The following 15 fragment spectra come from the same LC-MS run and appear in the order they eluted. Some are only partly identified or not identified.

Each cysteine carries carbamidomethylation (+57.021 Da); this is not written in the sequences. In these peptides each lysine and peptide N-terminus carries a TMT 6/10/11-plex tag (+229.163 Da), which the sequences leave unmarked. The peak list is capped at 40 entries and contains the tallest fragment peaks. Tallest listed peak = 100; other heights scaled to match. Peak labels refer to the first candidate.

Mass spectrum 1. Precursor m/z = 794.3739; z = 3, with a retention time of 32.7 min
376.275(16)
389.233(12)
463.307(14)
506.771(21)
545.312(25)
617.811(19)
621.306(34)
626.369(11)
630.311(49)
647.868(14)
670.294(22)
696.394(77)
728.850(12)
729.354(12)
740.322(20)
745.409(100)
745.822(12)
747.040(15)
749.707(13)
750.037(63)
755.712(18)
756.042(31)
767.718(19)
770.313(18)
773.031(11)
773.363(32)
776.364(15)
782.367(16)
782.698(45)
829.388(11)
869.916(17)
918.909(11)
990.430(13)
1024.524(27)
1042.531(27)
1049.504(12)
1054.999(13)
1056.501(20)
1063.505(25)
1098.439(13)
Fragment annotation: 376.275 y1 +K, 463.307 y2 +S, 626.369 y3 +Y, 1042.531 y7, 918.909 y13(2+), 545.312 b3 +VTD, 670.294 b9(2+), 1024.524 y7-18, 869.916 y13-98(2+), 506.771 b7-98(2+), 621.306 b9-98(2+), 728.850 b11-98(2+), 829.388 b13-98(2+), 729.354 b11-98(2+) 13C
Peptide call: VTDRNNT[Phospho]NDTNSNYSK (prob. 0.85); or something unlisted (prob. 0.15)
Protein's organism: Plasmodium falciparum

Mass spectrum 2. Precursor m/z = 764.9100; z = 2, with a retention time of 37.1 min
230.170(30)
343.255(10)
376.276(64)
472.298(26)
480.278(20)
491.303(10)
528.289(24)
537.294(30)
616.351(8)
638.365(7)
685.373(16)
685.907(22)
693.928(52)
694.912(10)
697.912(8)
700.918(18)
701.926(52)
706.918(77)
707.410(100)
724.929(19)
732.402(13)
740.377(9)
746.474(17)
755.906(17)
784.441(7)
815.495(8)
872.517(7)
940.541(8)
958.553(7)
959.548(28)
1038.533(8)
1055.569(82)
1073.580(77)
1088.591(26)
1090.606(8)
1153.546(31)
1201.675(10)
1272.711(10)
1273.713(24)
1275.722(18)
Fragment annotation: 376.276 y1 +K, 491.303 y2 +D, 746.474 y4 +VR, 343.255 b1 +I, 472.298 b2 +E, 616.351 b4 +SG, 1153.546 b8, 815.495 y5-98, 872.517 y6-98, 959.548 y7-98, 480.278 y7-98(2+), 1088.591 y8-98, 685.373 b5-98, 784.441 b6-98, 940.541 b7-98, 1055.569 b8-98, 528.289 b8-98(2+), 755.906 precursor-18(2+), 230.170 cleaved tag
Peptide call: IESGS[Phospho]VRDK (prob. 0.99)
Protein's organism: Plasmodium falciparum

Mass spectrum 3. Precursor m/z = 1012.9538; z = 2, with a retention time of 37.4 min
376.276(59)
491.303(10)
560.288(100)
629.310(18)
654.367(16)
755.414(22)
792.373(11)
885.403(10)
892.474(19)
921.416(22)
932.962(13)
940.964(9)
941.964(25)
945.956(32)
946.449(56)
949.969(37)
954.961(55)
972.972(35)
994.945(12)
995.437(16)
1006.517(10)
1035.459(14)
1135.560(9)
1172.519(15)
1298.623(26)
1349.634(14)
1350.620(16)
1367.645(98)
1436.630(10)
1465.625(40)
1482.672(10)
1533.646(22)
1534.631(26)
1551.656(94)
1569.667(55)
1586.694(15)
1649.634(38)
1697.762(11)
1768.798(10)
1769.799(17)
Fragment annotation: 376.276 y1 +K, 491.303 y2 +D, 654.367 y3 +Y, 755.414 y4 +T, 892.474 y5 +H, 1006.517 y6 +N, 1135.560 y7 +E, 1298.623 y8 +Y, 1465.625 y9 +S[Phospho], 560.288 b3 +SQD, 1649.634 b11, 1367.645 y9-98, 1482.672 y10-98, 629.310 b4-98, 792.373 b5-98, 921.416 b6-98, 1035.459 b7-98, 1172.519 b8-98, 1436.630 b10-98, 1551.656 b11-98
Peptide call: SQDS[Phospho]YENHTYDK (prob. 0.99)
Protein's organism: Plasmodium falciparum

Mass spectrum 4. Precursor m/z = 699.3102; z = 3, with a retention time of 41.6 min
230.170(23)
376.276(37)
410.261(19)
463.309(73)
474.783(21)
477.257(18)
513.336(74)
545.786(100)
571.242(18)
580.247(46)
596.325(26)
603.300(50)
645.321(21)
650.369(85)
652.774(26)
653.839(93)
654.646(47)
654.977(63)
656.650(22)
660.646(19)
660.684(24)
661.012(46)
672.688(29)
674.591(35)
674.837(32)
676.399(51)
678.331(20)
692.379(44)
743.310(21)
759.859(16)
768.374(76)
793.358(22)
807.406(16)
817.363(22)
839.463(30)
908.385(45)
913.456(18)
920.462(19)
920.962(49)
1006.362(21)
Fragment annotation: 376.276 y1 +K, 513.336 y2 +H, 676.399 y3 +Y, 839.463 y4 +Y, 477.257 y5(2+) +N, 545.786 y6(2+) +H, 603.300 y7(2+) +D, 1006.362 b6, 678.331 b4-98, 793.358 b5-98, 908.385 b6-98, 580.247 b8-98(2+), 743.310 b10-98(2+), 230.170 cleaved tag
Peptide call: YSS[Phospho]EDDHNYYHK (prob. 0.50); or YS[Phospho]SEDDHNYYHK (prob. 0.45)
Same sequence; the site is what is uncertain.
Protein's organism: Plasmodium falciparum

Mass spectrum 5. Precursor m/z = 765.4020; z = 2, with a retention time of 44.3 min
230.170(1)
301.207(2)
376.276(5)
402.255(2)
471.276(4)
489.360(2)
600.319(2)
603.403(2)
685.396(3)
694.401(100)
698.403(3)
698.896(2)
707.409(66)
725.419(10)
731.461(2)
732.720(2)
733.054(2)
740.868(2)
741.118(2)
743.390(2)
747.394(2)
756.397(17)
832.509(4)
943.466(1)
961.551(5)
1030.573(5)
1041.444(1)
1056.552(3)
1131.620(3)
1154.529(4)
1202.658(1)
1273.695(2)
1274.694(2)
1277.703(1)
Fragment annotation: 376.276 y1 +K, 489.360 y2 +I, 603.403 y3 +N, 731.461 y4 +Q, 832.509 y5 +T, 961.551 y6 +E, 301.207 b1 +A, 402.255 b2 +T, 1041.444 b7, 1154.529 b8 +I, 1030.573 y7-98, 1131.620 y8-98, 471.276 b3-98, 600.319 b4-98, 943.466 b7-98, 1056.552 b8-98, 756.397 precursor-18(2+), 230.170 cleaved tag
Peptide call: ATS[Phospho]ETQNIK (prob. 0.99)
Protein's organism: Plasmodium falciparum

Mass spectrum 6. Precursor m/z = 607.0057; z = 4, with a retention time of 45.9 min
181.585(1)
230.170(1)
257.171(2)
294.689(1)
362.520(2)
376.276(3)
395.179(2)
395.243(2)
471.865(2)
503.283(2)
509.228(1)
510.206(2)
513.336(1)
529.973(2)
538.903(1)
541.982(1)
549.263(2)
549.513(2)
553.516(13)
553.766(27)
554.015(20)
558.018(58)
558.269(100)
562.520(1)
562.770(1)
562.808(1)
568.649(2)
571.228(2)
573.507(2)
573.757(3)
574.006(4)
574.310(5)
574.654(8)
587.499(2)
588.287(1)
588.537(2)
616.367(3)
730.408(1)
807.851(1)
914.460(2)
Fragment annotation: 376.276 y1 +K, 513.336 y2 +H, 257.171 y2(2+), 395.179 y7(3+), 471.865 y9(3+) +DD, 510.206 y10(3+) +D, 503.283 b2 +SW, 616.367 b3 +I, 730.408 b4 +N, 914.460 b6-98, 230.170 cleaved tag
Peptide call: SWINS[Phospho]DDDHHNS[Phospho]DHK (prob. 0.90)
Protein's organism: Plasmodium falciparum

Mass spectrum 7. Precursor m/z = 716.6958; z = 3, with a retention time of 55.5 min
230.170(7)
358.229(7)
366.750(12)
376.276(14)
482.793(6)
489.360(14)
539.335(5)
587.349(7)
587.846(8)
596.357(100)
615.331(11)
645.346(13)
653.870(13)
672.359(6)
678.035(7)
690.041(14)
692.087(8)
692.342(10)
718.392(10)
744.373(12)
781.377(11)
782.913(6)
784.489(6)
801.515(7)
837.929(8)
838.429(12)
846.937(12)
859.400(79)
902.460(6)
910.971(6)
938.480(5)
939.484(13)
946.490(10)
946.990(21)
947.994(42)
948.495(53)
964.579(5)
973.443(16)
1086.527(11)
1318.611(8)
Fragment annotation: 376.276 y1 +K, 489.360 y2 +I, 366.750 y4(2+) +SR, 645.346 y8(2+), 358.229 b1 +Q, 615.331 b3 +QE, 744.373 b4 +E, 859.400 b5 +D, 973.443 b6 +N, 1086.527 b7 +L, 801.515 y5-98, 964.579 y6-98, 482.793 y6-98(2+), 539.335 y7-98(2+), 596.357 y8-98(2+), 653.870 y9-98(2+), 718.392 y10-98(2+), 782.913 y11-98(2+), 846.937 y12-98(2+), 1318.611 b9-98, 781.377 b11-98(2+), 230.170 cleaved tag
Peptide call: QQEEDNLYS[Phospho]SRIK (prob. 0.75); or QQEEDNLYSS[Phospho]RIK (prob. 0.25)
Same sequence; the site is what is uncertain.
Protein's organism: Plasmodium falciparum

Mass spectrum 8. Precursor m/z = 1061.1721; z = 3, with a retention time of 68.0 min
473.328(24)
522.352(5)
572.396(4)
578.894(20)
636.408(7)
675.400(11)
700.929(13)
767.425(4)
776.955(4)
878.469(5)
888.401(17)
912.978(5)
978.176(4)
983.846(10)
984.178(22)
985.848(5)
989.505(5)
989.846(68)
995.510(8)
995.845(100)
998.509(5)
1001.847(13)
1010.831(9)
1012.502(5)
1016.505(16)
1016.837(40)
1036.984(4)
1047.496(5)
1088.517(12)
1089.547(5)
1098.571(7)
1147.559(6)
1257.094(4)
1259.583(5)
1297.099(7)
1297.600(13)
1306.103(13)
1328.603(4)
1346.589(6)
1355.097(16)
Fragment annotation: 473.328 y2 +PK, 572.396 y3 +V, 522.352 y5(2+) +NK, 578.894 y6(2+) +I, 636.408 y7(2+) +D, 700.929 y8(2+) +E, 878.469 y11(2+) +SS[Phospho]T, 1047.496 y14(2+) +GNS[Phospho], 1147.559 y16(2+) +TV, 888.401 b6, 1088.517 b8 +TV, 1259.583 b10 +GN, 1355.097 b20(2+), 912.978 y12-98(2+), 998.509 y14-98(2+), 1098.571 y16-98(2+), 1328.603 b11-98, 1306.103 b20-98(2+), 1346.589 b20-17(2+)
Peptide call: NSNNNDTVGNS[Phospho]SS[Phospho]TEDINKVPK (prob. 0.30); or NSNNNDTVGNS[Phospho]S[Phospho]STEDINKVPK (prob. 0.30); or NSNNNDTVGNS[Phospho]SST[Phospho]EDINKVPK (prob. 0.10); or NSNNNDTVGNSS[Phospho]S[Phospho]TEDINKVPK (prob. 0.05); or something unlisted (prob. 0.25)
Same sequence; the site is what is uncertain.
Protein's organism: Plasmodium falciparum

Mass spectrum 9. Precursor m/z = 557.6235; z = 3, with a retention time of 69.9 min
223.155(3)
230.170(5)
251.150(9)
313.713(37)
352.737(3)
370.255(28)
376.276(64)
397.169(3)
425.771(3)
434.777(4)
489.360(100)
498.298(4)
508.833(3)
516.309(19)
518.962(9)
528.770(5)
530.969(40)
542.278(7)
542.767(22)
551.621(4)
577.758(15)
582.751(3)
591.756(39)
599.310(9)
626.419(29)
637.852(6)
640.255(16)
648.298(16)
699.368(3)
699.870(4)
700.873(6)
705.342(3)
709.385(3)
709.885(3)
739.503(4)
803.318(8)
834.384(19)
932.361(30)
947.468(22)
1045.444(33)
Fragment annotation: 376.276 y1 +K, 489.360 y2 +L, 626.419 y3 +H, 313.713 y3(2+), 739.503 y4 +L, 370.255 y4(2+), 434.777 y5(2+) +E, 516.309 y6(2+) +Y, 637.852 y8(2+) +NE, 397.169 b1 +S[Phospho], 640.255 b3 +NE, 803.318 b4 +Y, 932.361 b5 +E, 1045.444 b6 +L, 591.756 b7(2+) +H, 648.298 b8(2+) +L, 425.771 y5-18(2+), 542.278 b3-98, 705.342 b4-98, 834.384 b5-98, 947.468 b6-98, 542.767 b7-98(2+), 582.751 b7-18(2+), 599.310 b8-98(2+), 551.621 precursor-18(3+), 223.155 int LH-28, 251.150 int LH, 230.170 cleaved tag
Peptide call: S[Phospho]NEYELHLK (prob. 0.99)
Protein's organism: Plasmodium falciparum

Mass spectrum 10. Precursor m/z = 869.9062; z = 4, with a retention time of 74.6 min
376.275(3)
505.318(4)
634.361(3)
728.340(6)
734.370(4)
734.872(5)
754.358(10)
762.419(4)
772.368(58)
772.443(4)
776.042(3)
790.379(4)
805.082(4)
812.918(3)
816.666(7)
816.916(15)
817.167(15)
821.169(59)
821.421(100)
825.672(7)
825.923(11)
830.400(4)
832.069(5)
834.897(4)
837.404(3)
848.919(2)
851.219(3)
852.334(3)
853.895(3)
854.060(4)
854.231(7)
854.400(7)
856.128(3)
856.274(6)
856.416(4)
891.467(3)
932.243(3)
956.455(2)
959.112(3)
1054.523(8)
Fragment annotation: 376.275 y1 +K, 505.318 y2 +E, 634.361 y3 +E, 762.419 y4 +Q, 891.467 y5 +E, 1054.523 y6 +Y, 734.370 y9(2+) +YHI, 956.455 b12-98(2+), 734.872 y9(2+) 13C
Peptide call: ENT[Phospho]NIMS[Phospho]RDKSDYHIYEQEEK (prob. 0.35); or ENT[Phospho]NIMSRDKS[Phospho]DYHIYEQEEK (prob. 0.30); or ENTNIMS[Phospho]RDKS[Phospho]DYHIYEQEEK (prob. 0.25)
Same sequence; the site is what is uncertain.
Protein's organism: Plasmodium falciparum

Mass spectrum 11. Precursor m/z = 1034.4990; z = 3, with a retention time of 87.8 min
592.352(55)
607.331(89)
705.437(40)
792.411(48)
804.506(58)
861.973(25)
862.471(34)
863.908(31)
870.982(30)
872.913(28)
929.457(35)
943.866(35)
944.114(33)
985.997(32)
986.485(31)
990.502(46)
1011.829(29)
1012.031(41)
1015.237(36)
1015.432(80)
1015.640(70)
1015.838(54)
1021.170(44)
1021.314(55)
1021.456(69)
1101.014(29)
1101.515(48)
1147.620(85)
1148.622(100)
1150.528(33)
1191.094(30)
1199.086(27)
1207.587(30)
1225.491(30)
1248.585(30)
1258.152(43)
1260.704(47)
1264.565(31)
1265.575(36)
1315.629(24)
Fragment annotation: 592.352 y3 +SEK, 705.437 y4 +I, 804.506 y5 +V, 1147.620 y8 +NND, 1260.704 y9 +I, 607.331 b3 +VYD, 861.973 y13-17(2+), 1264.565 b10-98, 862.471 y13-17(2+) 13C, 1148.622 y8 13C, 1265.575 b10-98 13C
Peptide call: VYDTGS[Phospho]SNNDQITHINNDVISEK (prob. 0.40); or VYDTGSS[Phospho]NNDQITHINNDVISEK (prob. 0.30); or VYDT[Phospho]GSSNNDQITHINNDVISEK (prob. 0.15); or something unlisted (prob. 0.15)
Same sequence; the site is what is uncertain.
Protein's organism: Plasmodium falciparum

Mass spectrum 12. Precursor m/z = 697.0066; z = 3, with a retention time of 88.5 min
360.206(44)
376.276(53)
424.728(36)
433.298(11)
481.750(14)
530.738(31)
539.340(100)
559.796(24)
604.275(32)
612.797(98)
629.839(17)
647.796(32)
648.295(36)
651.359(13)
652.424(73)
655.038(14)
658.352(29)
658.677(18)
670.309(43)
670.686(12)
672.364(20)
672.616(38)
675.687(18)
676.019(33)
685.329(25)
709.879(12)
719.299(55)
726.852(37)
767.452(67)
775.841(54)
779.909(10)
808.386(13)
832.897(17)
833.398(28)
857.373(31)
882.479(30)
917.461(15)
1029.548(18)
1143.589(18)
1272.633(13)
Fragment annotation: 376.276 y1 +K, 539.340 y2 +Y, 652.424 y3 +L, 767.452 y4 +D, 882.479 y5 +D, 1029.548 y6 +F, 1143.589 y7 +N, 1272.633 y8 +E, 530.738 b6(2+), 604.275 b7(2+) +F, 719.299 b9(2+) +DD, 775.841 b10(2+) +L, 857.373 b11(2+) +Y, 360.206 b4-98(2+), 424.728 b5-98(2+), 481.750 b6-98(2+), 612.797 b8-98(2+), 670.309 b9-98(2+), 726.852 b10-98(2+), 808.386 b11-98(2+)
Peptide call: RSYT[Phospho]ENFDDLYK (prob. 0.60); or RS[Phospho]YTENFDDLYK (prob. 0.35)
Same sequence; the site is what is uncertain.
Protein's organism: Plasmodium falciparum

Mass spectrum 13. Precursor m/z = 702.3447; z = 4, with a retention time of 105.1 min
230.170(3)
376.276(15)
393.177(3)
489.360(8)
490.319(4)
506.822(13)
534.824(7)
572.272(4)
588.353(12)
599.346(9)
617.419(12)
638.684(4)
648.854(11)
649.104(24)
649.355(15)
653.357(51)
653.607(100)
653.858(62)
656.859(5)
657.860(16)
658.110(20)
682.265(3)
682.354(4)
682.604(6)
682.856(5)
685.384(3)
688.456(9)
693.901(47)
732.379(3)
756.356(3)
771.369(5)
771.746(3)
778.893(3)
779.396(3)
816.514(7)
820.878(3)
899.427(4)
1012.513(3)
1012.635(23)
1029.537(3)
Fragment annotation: 376.276 y1 +K, 534.824 y6(2+), 599.346 y7(2+) +E, 656.859 y8(2+) +D, 778.893 y10(2+) +ED, 638.684 y11(3+) +K, 682.265 b4-98, 756.356 b9-98(2+), 820.878 b10-98(2+), 230.170 cleaved tag, 779.396 y10(2+) 13C
Peptide call: S[Phospho]S[Phospho]ESLKEDDEFFLERK (prob. 0.30); or S[Phospho]SES[Phospho]LKEDDEFFLERK (prob. 0.30); or SS[Phospho]ES[Phospho]LKEDDEFFLERK (prob. 0.30)
Same sequence; the site is what is uncertain.
Protein's organism: Plasmodium falciparum

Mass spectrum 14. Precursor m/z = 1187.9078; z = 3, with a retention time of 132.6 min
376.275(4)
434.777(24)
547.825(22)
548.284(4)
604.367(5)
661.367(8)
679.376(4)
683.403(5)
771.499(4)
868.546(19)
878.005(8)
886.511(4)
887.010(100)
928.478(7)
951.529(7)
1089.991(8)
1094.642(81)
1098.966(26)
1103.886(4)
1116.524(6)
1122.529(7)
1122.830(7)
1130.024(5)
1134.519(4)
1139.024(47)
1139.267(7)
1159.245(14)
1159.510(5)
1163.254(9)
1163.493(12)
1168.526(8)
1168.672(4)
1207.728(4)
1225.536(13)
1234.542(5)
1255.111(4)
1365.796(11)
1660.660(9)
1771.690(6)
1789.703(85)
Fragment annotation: 376.275 y1 +K, 771.499 y5, 868.546 y6 +P, 434.777 y6(2+), 1094.642 y8 +PE, 547.825 y8(2+), 1207.728 y9 +I, 604.367 y9(2+), 1365.796 y11 +GT, 683.403 y11(2+), 887.010 y15(2+), 951.529 y16(2+) +E, 1255.111 y21(2+), 1660.660 b12, 1789.703 b13 +E, 878.005 y15-18(2+), 1771.690 b13-18
Peptide call: DVNS[Phospho]NTLDDDDFEPPNVGTIPEPPGIQK (prob. 0.50); or DVNSNT[Phospho]LDDDDFEPPNVGTIPEPPGIQK (prob. 0.40)
Same sequence; the site is what is uncertain.
Protein's organism: Plasmodium falciparum

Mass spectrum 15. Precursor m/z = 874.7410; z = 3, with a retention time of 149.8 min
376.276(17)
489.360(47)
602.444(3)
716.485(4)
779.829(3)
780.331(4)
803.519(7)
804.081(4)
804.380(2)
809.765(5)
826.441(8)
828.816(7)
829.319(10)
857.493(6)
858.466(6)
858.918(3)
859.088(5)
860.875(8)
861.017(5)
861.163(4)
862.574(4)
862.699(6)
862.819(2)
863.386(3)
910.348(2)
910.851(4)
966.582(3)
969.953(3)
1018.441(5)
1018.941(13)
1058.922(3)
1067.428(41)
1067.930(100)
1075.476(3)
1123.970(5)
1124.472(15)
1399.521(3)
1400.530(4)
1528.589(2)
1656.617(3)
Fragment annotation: 376.276 y1 +K, 489.360 y2 +L, 602.444 y3 +I, 716.485 y4 +N, 803.519 y5 +S, 966.582 y6 +Y, 1399.521 b9, 1656.617 b11 +QE, 1400.530 b9 13C
Peptide call: IIDYS[Phospho]SS[Phospho]DEQEYSNILK (prob. 0.25); or IIDYS[Phospho]S[Phospho]SDEQEYSNILK (prob. 0.20); or IIDYSS[Phospho]S[Phospho]DEQEYSNILK (prob. 0.15); or IIDY[Phospho]SS[Phospho]SDEQEYSNILK (prob. 0.10); or something unlisted (prob. 0.30)
Same sequence; the site is what is uncertain.

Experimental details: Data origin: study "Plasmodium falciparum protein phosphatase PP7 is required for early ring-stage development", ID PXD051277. The sample was taken from Plasmodium falciparum 3D7. The sample: strain: 3D7 DiCre PP7-HA:loxP; material: schizonts (saponin-lysed parasite pellet); medium: RPMI 1640 with Albumax II in human erythrocytes; extract: SMOAC phosphopeptide enrichment, basic reversed-phase fractionation; tmt channels: vehicle (DMSO) vs rapamycin-induced PP7 disruption, 5 each; fraction: fraction 4. Enzyme: trypsin. For these measurements the instrument was Orbitrap Eclipse and fragmentation was done by CID.